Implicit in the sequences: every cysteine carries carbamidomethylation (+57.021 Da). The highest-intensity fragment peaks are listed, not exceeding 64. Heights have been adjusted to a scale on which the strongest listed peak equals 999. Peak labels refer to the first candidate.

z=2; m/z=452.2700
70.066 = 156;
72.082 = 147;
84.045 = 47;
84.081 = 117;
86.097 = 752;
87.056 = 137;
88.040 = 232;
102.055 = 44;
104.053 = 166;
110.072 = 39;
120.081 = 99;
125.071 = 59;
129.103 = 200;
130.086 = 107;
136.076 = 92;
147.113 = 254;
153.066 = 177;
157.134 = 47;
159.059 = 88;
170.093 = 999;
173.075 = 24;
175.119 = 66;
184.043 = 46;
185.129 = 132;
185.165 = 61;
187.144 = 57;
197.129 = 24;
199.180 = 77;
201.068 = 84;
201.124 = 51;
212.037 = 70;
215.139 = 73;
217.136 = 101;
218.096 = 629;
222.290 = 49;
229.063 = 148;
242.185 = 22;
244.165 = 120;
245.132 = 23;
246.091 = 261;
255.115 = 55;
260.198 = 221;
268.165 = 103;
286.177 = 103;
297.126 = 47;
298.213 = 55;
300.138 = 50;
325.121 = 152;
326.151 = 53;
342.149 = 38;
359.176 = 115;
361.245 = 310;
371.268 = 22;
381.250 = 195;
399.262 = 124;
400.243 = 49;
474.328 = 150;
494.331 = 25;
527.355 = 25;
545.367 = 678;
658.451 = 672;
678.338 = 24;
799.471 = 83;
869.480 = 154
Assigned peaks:
K-NH3 immonium 84.081
L/I immonium 86.097
a1 87.056
M immonium 104.053
y1-H2O 129.103
y1-NH3 130.086
y1 147.113
int(LA-CO) 157.134
int(LA) 185.129
int(LT-CO) 187.144
int(LT-H2O) 197.129
int(LT) 215.139
int(ML-CO) 217.136
a2 218.096
b2-NH3 229.063
y2-H2O 242.185
int(ML) 245.132
b2 246.091
y2 260.198
int(ALT-H2O) 268.165
int(ALT) 286.177
int(LAL) 298.213
b3-NH3 342.149
b3 359.176
y3 361.245
int(LALT) 399.262
y4 474.328
y5-H2O 527.355
y5 545.367
y6 658.451
Possible peptides:
1) NMLALTLK, confident, 99%
Elemental formula: C40H74N10O11S
Calculated monoisotopic mass: 902.5259 Da
Precursor error: -0.5 ppm
Intensity explained: 61%
Bond coverage: 6 of 7
Protein match: Eukaryotic translation initiation factor 3 subunit F (SMACR_02708, A0A8S9A052)
Observed mass: 902.525 Da

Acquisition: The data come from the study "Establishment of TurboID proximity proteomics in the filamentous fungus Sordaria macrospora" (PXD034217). This one is from Sordaria macrospora. Conditions of this sample: material: mycelium; medium: Sordaria Westergaard's medium with 50 nM biotin and 40 mg/L arginine; time: 4 days growth; treatment: biotin boost 10 µM, 30 min; extract: biotin affinity purification (Strep-Tactin). Proteolysis: trypsin. The instrument in this experiment was Q Exactive HF. Fragment m/z values are singly charged equivalents where a charge could be assigned, and as recorded otherwise.